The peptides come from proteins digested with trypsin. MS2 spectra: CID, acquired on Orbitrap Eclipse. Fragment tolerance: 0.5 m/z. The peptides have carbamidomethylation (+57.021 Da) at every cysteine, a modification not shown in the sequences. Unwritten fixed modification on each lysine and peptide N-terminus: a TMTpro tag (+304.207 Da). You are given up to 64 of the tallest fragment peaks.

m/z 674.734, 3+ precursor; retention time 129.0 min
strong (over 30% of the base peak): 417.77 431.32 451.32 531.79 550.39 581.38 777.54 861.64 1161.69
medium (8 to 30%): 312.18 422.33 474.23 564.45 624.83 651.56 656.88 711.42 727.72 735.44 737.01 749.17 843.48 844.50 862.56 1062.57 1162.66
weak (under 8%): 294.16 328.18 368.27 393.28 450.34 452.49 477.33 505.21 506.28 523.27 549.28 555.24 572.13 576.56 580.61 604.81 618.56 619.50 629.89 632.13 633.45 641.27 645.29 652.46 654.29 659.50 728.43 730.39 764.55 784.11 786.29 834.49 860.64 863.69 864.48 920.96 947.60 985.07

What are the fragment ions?
451.32 = y1 +K | 550.39 = y2 +V | 651.56 = y3 +T | 764.55 = y4 +L | 861.64 = y5 +P | 431.32 = y5^2+ | 735.44 = b4 | 834.49 = b5 +V | 417.77 = b5^2+ | 947.60 = b6 +L | 474.23 = b6^2+ | 1062.57 = b7 +D | 531.79 = b7^2+ | 1161.69 = b8 +V | 581.38 = b8^2+ | 629.89 = b9^2+ +P | 737.01 = b11^2+ +LT | 633.45 = y3-18 | 777.54 = b12-18^2+ | 452.49 = y1 isotope | 652.46 = y3 isotope | 862.56 = y5 isotope | 1162.66 = b8 isotope

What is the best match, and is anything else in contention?
GMNQVLDVPLTVK
Match probability: 0.99

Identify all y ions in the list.
y1, y2, y3, y4 and y5.

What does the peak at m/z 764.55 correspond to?
The annotation at m/z 764.55 is y4, which stands for the last 4 residues (LTVK), charge 1+.

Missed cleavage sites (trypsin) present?
Missed sites: 0.